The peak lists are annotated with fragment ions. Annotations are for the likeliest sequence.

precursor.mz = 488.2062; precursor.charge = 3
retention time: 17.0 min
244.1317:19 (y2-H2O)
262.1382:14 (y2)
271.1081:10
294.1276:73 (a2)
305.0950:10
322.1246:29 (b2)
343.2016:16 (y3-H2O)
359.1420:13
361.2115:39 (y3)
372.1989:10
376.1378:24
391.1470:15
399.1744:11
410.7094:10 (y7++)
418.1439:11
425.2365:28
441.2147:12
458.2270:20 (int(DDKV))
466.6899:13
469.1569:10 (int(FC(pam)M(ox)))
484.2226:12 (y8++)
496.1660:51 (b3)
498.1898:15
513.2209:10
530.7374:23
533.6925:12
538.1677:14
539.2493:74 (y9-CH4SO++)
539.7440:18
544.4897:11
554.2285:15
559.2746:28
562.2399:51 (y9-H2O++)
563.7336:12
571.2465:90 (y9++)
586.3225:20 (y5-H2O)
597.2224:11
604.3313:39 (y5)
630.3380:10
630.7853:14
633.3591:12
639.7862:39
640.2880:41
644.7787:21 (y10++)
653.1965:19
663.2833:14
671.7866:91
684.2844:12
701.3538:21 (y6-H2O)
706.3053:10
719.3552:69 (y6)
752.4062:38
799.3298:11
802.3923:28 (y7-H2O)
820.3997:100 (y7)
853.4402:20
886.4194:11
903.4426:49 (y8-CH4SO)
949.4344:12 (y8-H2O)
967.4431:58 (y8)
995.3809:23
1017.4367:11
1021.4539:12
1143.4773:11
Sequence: C(pam)FC(pam)M(ox)TDDKVDK
Probability correct: 0.99
Mods: propionamide on C1, propionamide on C3 and oxidation on M4 | Chemical formula: C59H95N15O22S3 | Monoisotopic mass: 1461.5938 Da | Backbone bonds with an ion: 8 of 10 | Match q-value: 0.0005 | Neutral mass: 1461.597 Da | Order not fixed by the main ion series: D7-K8, D10-K11

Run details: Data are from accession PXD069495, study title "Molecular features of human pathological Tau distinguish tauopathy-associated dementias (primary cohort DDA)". The biological material was derived from Homo sapiens. Conditions of this sample: material: cerebral cortex; clinical group: chronic traumatic encephalopathy; extract: sarkosyl-insoluble fraction. Enzyme: trypsin. The peptides were measured on timsTOF Pro.